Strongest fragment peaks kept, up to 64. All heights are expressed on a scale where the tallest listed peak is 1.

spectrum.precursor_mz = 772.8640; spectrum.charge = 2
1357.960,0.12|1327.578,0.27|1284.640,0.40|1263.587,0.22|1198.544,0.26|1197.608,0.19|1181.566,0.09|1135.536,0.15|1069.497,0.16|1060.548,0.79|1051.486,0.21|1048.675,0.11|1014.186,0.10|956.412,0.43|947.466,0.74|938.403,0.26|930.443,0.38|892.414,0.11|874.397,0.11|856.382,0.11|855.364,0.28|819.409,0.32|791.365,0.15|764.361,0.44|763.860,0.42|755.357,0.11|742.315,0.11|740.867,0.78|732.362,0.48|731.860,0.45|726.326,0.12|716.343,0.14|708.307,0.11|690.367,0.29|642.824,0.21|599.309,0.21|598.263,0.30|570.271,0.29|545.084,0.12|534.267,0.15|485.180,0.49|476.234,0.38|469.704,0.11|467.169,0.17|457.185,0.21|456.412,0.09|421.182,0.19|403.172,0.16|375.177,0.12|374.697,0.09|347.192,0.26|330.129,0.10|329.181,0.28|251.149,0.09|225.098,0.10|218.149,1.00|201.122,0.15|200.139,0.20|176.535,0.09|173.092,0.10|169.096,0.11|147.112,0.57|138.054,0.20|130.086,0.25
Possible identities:
1. [+42.0106]-AM[+15.9949]SHIQETIEEAK: high, 85%
2. anything else: very low, 15%
Elemental formula: C64H105N17O25S; Monoisotopic mass: 1543.7188 Da; Error: -3.5 ppm; Matched intensity: 81%; Backbone bonds with an ion: 12 of 12; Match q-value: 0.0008; Source protein: Ribonuclease Y (rny, A5FNQ7); Protein positions: 170-182; Organism: Flavobacterium johnsoniae; Stretches of unproven order: none
Peak identities: 130.086: y1-NH3; 147.112: y1; 200.139: y2-H2O; 201.122: y2-NH3; 218.149: y2; 225.098: internal SH; 251.149: internal HI; 329.181: y3-H2O; 330.129: internal EEA; 347.192: y3; 421.182: b4-CH4SO; 457.185: a4; 467.169: b4-H2O; 469.704: b8-H2O++; 476.234: y4; 485.180: b4; 534.267: b5-CH4SO; 570.271: a5; 598.263: b5; 599.309: y10++; 642.824: y11++; 690.367: y6; 708.307: b6-H2O; 716.343: y12++; 726.326: b6; 740.867: precursor-CH4SO++; 763.860: precursor-H2O++; 764.361: precursor-H2O++ isotope; 791.365: b7-CH4SO; 819.409: y7; 855.364: b7; 892.414: b8-CH4SO; 930.443: y8-NH3; 938.403: b8-H2O; 947.466: y8; 956.412: b8; 1051.486: b9-H2O; 1060.548: y9; 1069.497: b9; 1197.608: y10; 1198.544: b10; 1263.587: b11-CH4SO; 1284.640: y11; 1327.578: b11

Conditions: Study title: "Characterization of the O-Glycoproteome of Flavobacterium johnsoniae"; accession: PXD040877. Source organism: Flavobacterium johnsoniae UW101. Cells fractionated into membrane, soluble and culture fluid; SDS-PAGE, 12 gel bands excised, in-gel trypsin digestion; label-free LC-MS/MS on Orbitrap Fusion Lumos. Recorded for this sample: strain: UW101; extract: SDS-PAGE gel bands, trypsin digest. The proteins had been digested by trypsin. Spectra from Orbitrap Fusion Lumos.